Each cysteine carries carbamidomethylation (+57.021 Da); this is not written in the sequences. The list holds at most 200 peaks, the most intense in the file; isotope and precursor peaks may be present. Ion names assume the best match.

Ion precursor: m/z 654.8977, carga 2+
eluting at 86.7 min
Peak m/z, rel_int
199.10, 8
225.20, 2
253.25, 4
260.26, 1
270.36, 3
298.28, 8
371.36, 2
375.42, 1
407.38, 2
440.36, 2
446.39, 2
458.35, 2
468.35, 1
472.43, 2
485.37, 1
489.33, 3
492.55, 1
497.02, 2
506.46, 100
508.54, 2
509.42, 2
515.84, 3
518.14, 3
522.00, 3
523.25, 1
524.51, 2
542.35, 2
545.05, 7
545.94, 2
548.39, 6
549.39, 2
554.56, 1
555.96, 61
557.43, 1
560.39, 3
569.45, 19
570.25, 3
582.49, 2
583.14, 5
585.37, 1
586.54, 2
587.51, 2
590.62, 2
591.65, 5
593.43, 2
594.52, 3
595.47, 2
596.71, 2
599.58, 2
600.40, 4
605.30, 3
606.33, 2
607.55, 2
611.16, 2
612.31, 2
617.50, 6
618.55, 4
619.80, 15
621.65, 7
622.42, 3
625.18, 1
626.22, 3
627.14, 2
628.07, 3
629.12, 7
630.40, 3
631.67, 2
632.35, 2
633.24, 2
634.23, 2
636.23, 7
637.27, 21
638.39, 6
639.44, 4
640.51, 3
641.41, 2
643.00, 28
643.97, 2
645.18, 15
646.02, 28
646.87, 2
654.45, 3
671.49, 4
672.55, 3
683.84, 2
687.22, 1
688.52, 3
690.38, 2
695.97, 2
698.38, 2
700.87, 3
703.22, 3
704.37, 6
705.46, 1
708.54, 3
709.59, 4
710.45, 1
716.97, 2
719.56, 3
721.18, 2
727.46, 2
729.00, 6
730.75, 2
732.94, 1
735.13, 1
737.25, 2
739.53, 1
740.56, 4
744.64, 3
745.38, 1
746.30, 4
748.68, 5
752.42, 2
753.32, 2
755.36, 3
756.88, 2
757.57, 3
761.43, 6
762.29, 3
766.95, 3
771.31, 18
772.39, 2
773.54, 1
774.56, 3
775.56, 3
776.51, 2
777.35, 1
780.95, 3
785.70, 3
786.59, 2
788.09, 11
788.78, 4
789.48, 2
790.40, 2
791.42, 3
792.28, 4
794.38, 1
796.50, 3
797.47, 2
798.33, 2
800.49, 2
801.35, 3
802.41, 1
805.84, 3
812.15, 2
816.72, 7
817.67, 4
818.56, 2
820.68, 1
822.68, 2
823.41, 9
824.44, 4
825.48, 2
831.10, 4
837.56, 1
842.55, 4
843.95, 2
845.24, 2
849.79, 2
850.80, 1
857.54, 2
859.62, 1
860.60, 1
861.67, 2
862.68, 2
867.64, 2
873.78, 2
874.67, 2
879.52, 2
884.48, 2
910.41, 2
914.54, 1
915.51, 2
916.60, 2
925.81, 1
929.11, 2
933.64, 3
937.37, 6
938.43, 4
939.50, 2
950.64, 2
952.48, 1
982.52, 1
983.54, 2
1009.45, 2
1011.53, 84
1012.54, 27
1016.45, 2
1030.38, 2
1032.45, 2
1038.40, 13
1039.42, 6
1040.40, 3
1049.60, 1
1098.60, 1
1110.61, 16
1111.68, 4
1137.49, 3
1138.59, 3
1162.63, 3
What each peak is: 600.40 (y6); 671.49 (y7 +A); 800.49 (y8 +E); 1011.53 (y10 +PN); 506.46 (y10²⁺); 1110.61 (y11 +V); 555.96 (y11²⁺); 199.10 (b2 +VV); 298.28 (b3 +V); 1162.63 (b12); 646.02 (precursor-H2O²⁺); 1012.54 (y10 iso1); 1111.68 (y11 iso1)
Candidate sequences:
1. VVVPNEAGLAVLK [95%]
Mods: none
Chemical formula: C60H105N15O17
Calculated mass: 1307.7813 Da
Error: -0.3 ppm
Cleavages seen: 6 of 12
Neutral mass: 1307.781 Da

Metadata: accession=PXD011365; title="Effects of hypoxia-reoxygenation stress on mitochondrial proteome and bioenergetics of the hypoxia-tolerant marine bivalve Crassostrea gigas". The analysed material came from Magallana gigas. Experimental condition: material: gill mitochondria; extract: phosphoprotein-enriched mitochondrial proteins. Digestion of the proteins employed trypsin. The spectra were recorded with CID fragmentation. Fragments were measured at unit resolution, so match them within 0.5 m/z.